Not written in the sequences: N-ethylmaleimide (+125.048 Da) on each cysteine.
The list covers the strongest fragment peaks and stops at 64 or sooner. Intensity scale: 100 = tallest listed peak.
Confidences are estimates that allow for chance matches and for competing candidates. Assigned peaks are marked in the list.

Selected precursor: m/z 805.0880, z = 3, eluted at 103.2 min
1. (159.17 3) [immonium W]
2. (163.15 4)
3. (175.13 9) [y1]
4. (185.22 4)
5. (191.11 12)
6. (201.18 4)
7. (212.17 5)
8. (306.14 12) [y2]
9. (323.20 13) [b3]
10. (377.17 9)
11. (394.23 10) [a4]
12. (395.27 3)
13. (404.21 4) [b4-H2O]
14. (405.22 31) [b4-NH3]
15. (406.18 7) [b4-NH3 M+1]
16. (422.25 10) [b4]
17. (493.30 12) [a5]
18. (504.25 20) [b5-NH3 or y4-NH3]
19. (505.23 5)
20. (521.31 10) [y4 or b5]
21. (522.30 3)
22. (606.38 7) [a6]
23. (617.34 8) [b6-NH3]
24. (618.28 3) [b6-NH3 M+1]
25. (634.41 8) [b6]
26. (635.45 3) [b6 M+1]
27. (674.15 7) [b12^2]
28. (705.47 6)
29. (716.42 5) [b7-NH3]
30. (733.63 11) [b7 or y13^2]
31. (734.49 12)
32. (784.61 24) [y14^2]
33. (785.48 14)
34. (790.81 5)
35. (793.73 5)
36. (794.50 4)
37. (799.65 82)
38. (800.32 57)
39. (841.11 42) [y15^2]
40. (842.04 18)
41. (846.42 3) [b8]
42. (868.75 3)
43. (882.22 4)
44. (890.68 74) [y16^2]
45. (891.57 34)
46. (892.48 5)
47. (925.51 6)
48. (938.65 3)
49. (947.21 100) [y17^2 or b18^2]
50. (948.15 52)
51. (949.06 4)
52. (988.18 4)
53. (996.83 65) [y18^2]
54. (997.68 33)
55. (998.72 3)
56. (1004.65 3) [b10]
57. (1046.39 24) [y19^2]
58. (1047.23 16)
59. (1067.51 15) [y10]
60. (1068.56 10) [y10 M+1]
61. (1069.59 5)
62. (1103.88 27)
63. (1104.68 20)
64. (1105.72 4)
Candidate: KGDVVIVLTGWRPGSGFTNTMR and a sodium ion in place of a proton (+21.982 Da), position not fixed by the fragments (good)

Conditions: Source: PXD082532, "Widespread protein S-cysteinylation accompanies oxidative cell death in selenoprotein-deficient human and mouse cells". Organisms in this study: Homo sapiens and Mus musculus. Conditions of this sample: extract: in-gel tryptic digest. Peptides were generated by digestion with trypsin. The fragmentation method was HCD, and the measurements were made on Orbitrap Fusion Lumos. Fragment m/z values are accurate only to about 0.5.